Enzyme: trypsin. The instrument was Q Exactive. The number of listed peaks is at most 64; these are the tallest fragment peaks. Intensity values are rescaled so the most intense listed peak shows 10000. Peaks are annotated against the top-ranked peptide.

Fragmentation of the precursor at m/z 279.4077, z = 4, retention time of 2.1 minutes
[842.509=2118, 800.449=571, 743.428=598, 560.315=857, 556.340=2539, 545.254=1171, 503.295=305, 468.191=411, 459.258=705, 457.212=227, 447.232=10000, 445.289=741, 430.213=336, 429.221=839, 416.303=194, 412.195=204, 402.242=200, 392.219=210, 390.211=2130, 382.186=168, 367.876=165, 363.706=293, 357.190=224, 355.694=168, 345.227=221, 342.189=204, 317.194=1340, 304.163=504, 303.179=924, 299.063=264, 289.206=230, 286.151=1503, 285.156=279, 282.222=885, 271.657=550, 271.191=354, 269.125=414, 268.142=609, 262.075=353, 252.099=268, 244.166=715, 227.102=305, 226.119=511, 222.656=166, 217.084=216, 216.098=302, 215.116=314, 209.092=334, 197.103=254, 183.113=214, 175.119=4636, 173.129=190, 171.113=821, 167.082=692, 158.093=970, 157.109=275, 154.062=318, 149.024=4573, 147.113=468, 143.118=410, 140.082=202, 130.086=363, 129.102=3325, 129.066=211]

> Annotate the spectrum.
175.119 [y1 +R], 303.179 [y2 +Q], 402.242 [y3 +V], 743.428 [y6 +GRQ], 800.449 [y7 +G], 357.190 [b7(2+)], 157.109 [y1-H2O], 158.093 [y1-NH3], 286.151 [y2-NH3], 363.706 [y6-NH3(2+)], 392.219 [y7-NH3(2+)], 226.119 [b2-H2O], 227.102 [b2-NH3]

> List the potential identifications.
KDAGGRQVQR
Assignment confidence: 99%

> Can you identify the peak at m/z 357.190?
Identity of m/z 357.190: b7(2+) - the first 7 residues (KDAGGRQ), charge 2+.

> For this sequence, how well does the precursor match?
Calculated m/z 279.4074 implies an error of +1.2 ppm.